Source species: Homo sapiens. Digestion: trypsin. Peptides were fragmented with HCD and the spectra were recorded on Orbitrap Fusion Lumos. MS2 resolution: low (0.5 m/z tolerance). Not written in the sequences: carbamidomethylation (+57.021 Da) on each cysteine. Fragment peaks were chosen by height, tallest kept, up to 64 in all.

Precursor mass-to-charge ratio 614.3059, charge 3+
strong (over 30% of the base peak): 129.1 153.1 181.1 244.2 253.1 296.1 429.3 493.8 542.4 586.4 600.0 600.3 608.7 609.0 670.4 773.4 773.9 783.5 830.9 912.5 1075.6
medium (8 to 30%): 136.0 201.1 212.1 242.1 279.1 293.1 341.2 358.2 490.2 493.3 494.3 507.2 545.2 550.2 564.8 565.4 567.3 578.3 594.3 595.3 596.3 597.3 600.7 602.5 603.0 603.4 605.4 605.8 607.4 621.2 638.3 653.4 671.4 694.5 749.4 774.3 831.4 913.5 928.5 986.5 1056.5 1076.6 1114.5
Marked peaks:
- y2 +PK, 244.2
- y3 +N, 358.2
- y4 +A, 429.3
- y5 +L, 542.4
- y6 +Q, 670.4
- y7 +L, 783.5
- y8 +E, 912.5
- y9 +Y, 1075.6
- y10++ +K, 602.5
- y13++ +PNM, 773.4
- y14++ +D, 830.9
- b1 +(carb)-H, 181.1
- b2 +D, 296.1
- b4 +PN, 507.2
- b5 +M, 638.3
- b9++, 586.4
- y1-H2O, 129.1
- y3-NH3, 341.2
- y6-NH3, 653.4
- b4-NH3, 490.2
- b5-NH3, 621.2
- b6-NH3, 749.4
- a1, 153.1
- p-H2O+++, 608.7
- imm(Y), 136.0
- y6 M+1, 671.4
- y8 M+1, 913.5
- y9 M+1, 1076.6
Suggested sequence: (carb)-HDPNMKYELQLANPK
Confidence: 0.85
Monoisotopic mass: 1839.8938 Da
Intensity explained: 52%
Protein's organism: Homo sapiens
Observed mass: 1839.896 Da
Order taken from the database: P3-N4, P14-K15